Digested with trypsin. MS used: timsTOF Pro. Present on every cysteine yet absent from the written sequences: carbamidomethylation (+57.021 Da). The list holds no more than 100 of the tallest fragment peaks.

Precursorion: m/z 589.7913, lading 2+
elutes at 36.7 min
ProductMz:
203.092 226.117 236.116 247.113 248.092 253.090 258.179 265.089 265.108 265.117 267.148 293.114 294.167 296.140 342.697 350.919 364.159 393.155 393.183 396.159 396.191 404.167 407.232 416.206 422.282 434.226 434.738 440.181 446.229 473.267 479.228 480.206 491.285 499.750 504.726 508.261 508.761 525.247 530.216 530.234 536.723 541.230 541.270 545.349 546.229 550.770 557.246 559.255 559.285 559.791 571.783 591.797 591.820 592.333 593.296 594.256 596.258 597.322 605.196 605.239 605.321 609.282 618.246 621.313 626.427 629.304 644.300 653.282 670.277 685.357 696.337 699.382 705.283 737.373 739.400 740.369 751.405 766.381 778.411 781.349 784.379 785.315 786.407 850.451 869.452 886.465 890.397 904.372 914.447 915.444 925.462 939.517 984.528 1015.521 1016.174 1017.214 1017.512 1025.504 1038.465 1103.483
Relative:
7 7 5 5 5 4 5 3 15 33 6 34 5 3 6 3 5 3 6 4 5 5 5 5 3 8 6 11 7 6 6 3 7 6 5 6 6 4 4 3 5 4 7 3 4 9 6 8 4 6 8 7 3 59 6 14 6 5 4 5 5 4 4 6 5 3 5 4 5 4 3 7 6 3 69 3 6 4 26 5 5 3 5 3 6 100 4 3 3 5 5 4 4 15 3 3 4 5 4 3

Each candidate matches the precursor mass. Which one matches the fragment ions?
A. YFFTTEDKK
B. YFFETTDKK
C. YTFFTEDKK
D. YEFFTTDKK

Choice D, YEFFTTDKK.

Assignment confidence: high, 99%
Ion assignments: y4 491.285, y5 592.333, y6 739.400, y7 886.465, y8 1015.521, y8++ 508.261, b2 293.114, b3 440.181, b7 904.372, y2-NH3 258.179, y4-H2O 473.267, y7-NH3 869.452, y7-H2O++ 434.738, y8-NH3++ 499.750, b5-H2O 670.277, a2 265.117, internal FFT 396.191, internal TTDK 446.229, y8++ isotope 508.761